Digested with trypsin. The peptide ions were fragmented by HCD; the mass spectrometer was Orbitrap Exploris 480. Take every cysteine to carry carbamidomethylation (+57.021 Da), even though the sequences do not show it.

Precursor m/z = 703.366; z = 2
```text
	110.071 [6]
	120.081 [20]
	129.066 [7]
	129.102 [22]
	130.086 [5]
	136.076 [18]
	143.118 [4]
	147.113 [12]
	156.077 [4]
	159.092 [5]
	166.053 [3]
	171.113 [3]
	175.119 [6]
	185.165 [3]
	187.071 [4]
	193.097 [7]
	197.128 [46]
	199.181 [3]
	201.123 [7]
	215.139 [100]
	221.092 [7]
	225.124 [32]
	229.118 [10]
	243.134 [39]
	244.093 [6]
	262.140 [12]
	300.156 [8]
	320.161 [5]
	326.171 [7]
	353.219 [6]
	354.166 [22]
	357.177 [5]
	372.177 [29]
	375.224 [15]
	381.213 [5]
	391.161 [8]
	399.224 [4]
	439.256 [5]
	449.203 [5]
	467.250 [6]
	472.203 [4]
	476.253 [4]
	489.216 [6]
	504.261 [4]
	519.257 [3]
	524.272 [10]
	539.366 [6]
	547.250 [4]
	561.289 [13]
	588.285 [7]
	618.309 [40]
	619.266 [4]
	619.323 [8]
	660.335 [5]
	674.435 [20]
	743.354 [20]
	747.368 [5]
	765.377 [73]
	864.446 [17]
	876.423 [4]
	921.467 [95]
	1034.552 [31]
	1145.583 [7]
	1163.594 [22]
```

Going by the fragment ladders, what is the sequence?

Converting the precursor at m/z 703.366 (2+) to neutral mass gives 1404.717 Da.

Start at 19.018 (water plus a proton) and follow the y series from the C-terminus:
y1 147.113: +128.095 = K
y2 262.140: +115.027 = D
y3 375.224: +113.084 = L/I
y4 504.261: +129.037 = E
y5 561.289: +57.028 = G
y6 618.309: +57.020 = G
y7 765.377: +147.068 = F
y8 864.446: +99.069 = V
y9 921.467: +57.021 = G
y10 1034.552: +113.085 = L/I
y11 1163.594: +129.042 = E
Going from the last y ion to the whole peptide (MH+): 242.13 = possibly E + L/I, or K + N

b series, N-terminal residue first, counted from a proton (1.007):
b2 243.134: +242.127 = possibly E + L/I, or K + N
b3 372.177: +129.043 = E

Sequence with mass gaps: (242.127 Da)ELGVFGGELDK. I and L are not distinguished.

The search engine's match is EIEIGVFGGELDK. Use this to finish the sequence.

Gap 242.127 -> EI (242.127)
Peptide mass: 1404.714 Da (calculated).

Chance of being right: 0.99
Fragment annotation: {"147.113": "y1", "262.140": "y2", "375.224": "y3", "504.261": "y4", "561.289": "y5", "618.309": "y6", "765.377": "y7", "864.446": "y8", "921.467": "y9", "1034.552": "y10", "1163.594": "y11", "243.134": "b2", "372.177": "b3", "129.102": "y1-H2O", "130.086": "y1-NH3", "747.368": "y7-H2O", "1145.583": "y11-H2O", "225.124": "b2-H2O", "354.166": "b3-H2O", "467.250": "b4-H2O", "524.272": "b5-H2O", "215.139": "a2", "143.118": "int. IG-CO", "171.113": "int. IG", "187.071": "int. GE", "201.123": "int. LD-CO", "229.118": "int. LD", "244.093": "int. GGE", "300.156": "int. EIG", "357.177": "int. GGEL", "391.161": "int. FGGE", "399.224": "int. EIGV", "120.081": "immonium F"}